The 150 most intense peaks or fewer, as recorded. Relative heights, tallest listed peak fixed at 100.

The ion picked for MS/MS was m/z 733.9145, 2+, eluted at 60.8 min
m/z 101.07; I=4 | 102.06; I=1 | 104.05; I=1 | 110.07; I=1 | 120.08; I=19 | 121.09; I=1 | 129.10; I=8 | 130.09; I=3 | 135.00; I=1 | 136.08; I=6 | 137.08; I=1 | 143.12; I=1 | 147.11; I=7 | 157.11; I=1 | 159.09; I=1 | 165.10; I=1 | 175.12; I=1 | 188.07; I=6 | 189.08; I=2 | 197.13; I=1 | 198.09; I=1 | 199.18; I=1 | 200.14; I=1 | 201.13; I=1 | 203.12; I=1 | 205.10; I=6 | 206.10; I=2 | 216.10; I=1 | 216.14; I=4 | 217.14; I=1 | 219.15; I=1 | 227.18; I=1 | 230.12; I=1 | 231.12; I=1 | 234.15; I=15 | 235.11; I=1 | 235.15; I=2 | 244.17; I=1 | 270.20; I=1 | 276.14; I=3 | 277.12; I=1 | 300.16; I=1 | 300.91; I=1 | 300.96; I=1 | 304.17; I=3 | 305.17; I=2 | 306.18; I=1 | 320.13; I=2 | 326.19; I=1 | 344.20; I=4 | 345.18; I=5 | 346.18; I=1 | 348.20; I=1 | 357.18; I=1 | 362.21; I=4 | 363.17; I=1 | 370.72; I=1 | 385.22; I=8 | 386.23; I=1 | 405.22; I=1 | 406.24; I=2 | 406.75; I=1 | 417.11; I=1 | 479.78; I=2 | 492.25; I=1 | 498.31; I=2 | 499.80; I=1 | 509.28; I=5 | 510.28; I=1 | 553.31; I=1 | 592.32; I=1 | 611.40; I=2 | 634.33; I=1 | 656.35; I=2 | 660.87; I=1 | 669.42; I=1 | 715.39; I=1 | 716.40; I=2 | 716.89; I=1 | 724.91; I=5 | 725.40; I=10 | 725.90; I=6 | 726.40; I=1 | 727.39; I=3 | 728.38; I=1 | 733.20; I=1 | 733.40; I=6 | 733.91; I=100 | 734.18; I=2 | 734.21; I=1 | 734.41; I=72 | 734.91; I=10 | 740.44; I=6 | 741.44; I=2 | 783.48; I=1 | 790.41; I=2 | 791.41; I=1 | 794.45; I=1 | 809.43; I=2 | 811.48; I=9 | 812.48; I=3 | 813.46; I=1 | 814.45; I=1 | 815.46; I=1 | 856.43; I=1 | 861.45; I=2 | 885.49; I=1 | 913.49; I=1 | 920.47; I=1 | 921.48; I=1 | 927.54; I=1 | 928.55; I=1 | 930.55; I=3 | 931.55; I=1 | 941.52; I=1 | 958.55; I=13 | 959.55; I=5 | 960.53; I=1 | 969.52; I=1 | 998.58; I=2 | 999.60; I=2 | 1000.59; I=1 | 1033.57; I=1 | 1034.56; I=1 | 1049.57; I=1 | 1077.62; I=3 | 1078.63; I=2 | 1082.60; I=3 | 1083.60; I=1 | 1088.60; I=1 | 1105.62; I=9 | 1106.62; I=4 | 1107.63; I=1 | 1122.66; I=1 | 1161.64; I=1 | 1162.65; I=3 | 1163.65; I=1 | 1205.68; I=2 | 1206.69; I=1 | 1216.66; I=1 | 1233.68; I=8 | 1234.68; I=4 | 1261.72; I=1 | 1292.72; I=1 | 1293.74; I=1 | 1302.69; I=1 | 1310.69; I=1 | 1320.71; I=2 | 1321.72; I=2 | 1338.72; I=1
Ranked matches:
1) RLDIIEAFFQSK	0.99
Formula: C68H107N17O19
Theoretical neutral mass: 1465.7929 Da
Intensity explained: 79%
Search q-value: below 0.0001
Neutral mass: 1465.814 Da
Stretches of unproven order: R1-L2
Ions assigned: 147.11 y_1, 234.15 y_2, 362.21 y_3, 509.28 y_4, 656.35 y_5, 727.39 y_6, 856.43 y_7, 969.52 y_8, 1082.60 y_9, 270.20 b_2, 385.22 b_3, 498.31 b_4, 611.40 b_5, 740.44 b_6, 370.72 b_6 2+, 811.48 b_7, 406.24 b_7 2+, 958.55 b_8, 479.78 b_8 2+, 1105.62 b_9, 553.31 b_9 2+, 1233.68 b_10, 1320.71 b_11, 129.10 y_1-H2O, 130.09 y_1-NH3, 216.14 y_2-H2O, 344.20 y_3-H2O, 345.18 y_3-NH3, 492.25 y_4-NH3, 794.45 b_7-NH3, 941.52 b_8-NH3, 1216.66 b_10-NH3, 783.48 a_7, 930.55 a_8, 1077.62 a_9, 1205.68 a_10, 1292.72 a_11, 724.91 precursor-H2O 2+, 725.40 precursor-NH3 2+, 733.91 precursor 2+, 198.09 internal QS-H2O, 199.18 internal II-CO, 216.10 internal QS, 227.18 internal II, 276.14 internal FQ, 363.17 internal FQS, 101.07 imm Q, 102.06 imm E, 120.08 imm F, 121.09 imm F isotope, 217.14 y_2-H2O isotope, 235.15 y_2 isotope, 346.18 y_3-NH3 isotope, 386.23 b_3 isotope, 406.75 b_7 2+ isotope, 510.28 y_4 isotope, 725.90 precursor-NH3 2+ isotope, 726.40 precursor-NH3 2+ 2nd isotope, 734.41 precursor 2+ isotope, 734.91 precursor 2+ 2nd isotope, 741.44 b_6 isotope, 812.48 b_7 isotope, 959.55 b_8 isotope, 1078.63 a_9 isotope, 1083.60 y_9 isotope, 1106.62 b_9 isotope, 1107.63 b_9 2nd isotope, 1206.69 a_10 isotope, 1234.68 b_10 isotope, 1321.72 b_11 isotope

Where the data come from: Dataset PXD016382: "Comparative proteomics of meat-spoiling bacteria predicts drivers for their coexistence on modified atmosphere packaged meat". Experimental condition: material: bacterial cells; medium: meat simulation medium; time: exponential growth phase. The sample was digested using trypsin. Recorded with HCD fragmentation (instrument: Q Exactive HF-X).